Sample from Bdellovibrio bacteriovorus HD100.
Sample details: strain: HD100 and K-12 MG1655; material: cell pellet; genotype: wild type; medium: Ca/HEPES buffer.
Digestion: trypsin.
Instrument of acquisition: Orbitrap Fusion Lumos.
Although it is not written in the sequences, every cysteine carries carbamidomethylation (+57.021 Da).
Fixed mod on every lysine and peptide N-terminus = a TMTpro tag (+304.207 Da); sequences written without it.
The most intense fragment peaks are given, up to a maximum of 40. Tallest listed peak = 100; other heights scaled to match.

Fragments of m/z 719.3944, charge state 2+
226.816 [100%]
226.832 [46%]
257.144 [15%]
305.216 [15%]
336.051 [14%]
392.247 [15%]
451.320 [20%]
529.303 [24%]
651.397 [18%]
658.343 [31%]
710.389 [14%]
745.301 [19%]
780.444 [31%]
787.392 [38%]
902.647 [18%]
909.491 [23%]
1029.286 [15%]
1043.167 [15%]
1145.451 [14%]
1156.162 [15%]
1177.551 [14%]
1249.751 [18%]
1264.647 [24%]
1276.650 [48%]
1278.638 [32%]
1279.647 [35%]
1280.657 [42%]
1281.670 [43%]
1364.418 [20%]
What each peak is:
intact tag: 305.216
b1: 392.247
y1: 451.320
b2: 529.303
y3: 651.397
b3: 658.343
prec-H2O++: 710.389
y4: 780.444
b4: 787.392
y5: 909.491
ID: SHEEAEK, 0.99
Molecular formula: C49[13C]14H102N12[15N]4O21; Matched intensity: 30%; Bonds covered: 5 of 6; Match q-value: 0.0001; Protein match: RNA polymerase sigma factor (rp32, Q6MI57); Precursor neutral mass: 1436.774 Da